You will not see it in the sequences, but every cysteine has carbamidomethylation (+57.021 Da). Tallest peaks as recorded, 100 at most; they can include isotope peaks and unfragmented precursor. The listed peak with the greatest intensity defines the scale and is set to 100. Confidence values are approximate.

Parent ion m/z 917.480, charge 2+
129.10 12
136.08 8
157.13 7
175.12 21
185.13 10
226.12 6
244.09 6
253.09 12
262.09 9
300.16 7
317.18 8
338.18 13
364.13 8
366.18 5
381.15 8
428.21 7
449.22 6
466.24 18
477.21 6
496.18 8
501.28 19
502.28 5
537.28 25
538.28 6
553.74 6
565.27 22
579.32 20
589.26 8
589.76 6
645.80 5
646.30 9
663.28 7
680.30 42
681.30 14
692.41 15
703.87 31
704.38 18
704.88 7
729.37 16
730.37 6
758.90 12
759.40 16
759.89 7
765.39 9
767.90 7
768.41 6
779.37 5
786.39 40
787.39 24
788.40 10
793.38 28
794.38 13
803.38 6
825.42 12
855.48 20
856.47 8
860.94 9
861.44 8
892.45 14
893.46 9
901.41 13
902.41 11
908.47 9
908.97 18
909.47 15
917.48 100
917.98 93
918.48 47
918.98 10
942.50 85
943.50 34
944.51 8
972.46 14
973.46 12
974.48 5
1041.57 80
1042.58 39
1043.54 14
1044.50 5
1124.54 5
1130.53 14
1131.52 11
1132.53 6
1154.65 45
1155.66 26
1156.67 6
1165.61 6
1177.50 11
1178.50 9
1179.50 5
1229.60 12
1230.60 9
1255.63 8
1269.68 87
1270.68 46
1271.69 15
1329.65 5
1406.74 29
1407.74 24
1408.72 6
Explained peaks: 175.12 y1, 338.18 y2, 466.24 y3, 579.32 y4, 692.41 y5, 855.48 y6, 942.50 y7, 1041.57 y8, 1154.65 y9, 1269.68 y10, 1406.74 y11, 703.87 y11++, 767.90 y12++, 825.42 y13++, 860.94 y14++, 185.13 b2, 300.16 b3, 428.21 b4, 565.27 b5, 680.30 b6, 793.38 b7, 892.45 b8, 1255.63 b11, 449.22 y3-NH3, 758.90 y12-H2O++, 759.40 y12-NH3++, 1124.54 b10-H2O, 157.13 a2, 537.28 a5, 765.39 a7, 908.47 prec-H2O++, 908.97 prec-NH3++, 917.48 prec++, 244.09 internal-DQ, 253.09 internal-HD, 366.18 internal-HDI, 381.15 internal-DQH, 496.18 internal-DQHD, 136.08 imm Y, 538.28 a5 iso1, 681.30 b6 iso1, 704.38 y11++ iso1, 704.88 y11++ iso2, 759.89 y12-NH3++ iso1, 768.41 y12++ iso1, 794.38 b7 iso1, 856.47 y6 iso1, 861.44 y14++ iso1, 893.46 b8 iso1, 909.47 prec-NH3++ iso1, 917.98 prec++ iso1, 918.48 prec++ iso2, 918.98 prec++ iso3, 943.50 y7 iso1, 944.51 y7 iso2, 1042.58 y8 iso1, 1155.66 y9 iso1, 1156.67 y9 iso2, 1270.68 y10 iso1, 1271.69 y10 iso2, 1407.74 y11 iso1
Potential peptides: {"LADQHDIVSYILQYR": "very strong, 99%"}
Modified residues: none | Chemical formula: C83H128N22O25 | Monoisotopic mass: 1832.9421 Da | Bonds covered: 14 of 14 | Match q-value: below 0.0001 | Taxon: Bacillus atrophaeus | Precursor neutral mass: 1832.945 Da

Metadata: Source organism: Bacillus atrophaeus ATCC 9372. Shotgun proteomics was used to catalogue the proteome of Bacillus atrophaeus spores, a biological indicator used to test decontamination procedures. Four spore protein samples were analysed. Digestion enzyme: trypsin. For these measurements the instrument was Q Exactive HF.